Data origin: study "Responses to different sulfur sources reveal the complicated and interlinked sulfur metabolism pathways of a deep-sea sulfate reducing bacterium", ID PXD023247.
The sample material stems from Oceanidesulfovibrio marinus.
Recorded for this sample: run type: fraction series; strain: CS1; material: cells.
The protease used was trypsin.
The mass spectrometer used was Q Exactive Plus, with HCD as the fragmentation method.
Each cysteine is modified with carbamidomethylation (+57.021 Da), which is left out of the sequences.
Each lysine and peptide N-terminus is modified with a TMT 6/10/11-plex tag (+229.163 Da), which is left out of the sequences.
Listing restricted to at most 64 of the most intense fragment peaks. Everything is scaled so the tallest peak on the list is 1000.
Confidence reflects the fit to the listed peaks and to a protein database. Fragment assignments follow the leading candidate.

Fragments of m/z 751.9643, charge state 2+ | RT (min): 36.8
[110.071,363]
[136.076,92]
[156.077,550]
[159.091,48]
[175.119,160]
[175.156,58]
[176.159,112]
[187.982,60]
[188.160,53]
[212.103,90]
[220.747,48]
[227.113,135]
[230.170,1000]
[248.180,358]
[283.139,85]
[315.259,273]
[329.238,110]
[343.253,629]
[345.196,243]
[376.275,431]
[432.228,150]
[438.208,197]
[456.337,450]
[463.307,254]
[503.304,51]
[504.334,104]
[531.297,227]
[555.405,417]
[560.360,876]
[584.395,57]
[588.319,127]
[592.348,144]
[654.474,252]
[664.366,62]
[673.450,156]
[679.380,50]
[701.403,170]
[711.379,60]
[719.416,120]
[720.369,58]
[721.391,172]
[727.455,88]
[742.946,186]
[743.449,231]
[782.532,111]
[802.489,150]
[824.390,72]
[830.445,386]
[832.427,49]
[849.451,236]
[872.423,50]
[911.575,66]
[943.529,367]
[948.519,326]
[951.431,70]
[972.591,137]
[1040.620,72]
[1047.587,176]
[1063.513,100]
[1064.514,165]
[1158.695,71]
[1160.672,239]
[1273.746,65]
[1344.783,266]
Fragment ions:
| m/z | ion |
|---|---|
| 230.170 | tag ion |
| 315.259 | a1 |
| 343.253 | b1 |
| 376.275 | y1 |
| 456.337 | b2 |
| 463.307 | y2 |
| 555.405 | b3 |
| 592.348 | y3 |
| 654.474 | b4 |
| 721.391 | y4 |
| 743.449 | precursor-NH3++ |
| 782.532 | b5 |
| 832.427 | y5-NH3 |
| 849.451 | y5 |
| 911.575 | b6 |
| 948.519 | y6 |
| 1040.620 | b7 |
| 1047.587 | y7 |
| 1160.672 | y8 |
Peptide call: ILVVQEESK - 99%
Modified residues: only the fixed ones
Theoretical neutral mass: 1501.9121 Da
Mass error: +1.3 ppm
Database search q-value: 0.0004
Observed mass: 1501.914 Da
Cleavage: one end was not made by the enzyme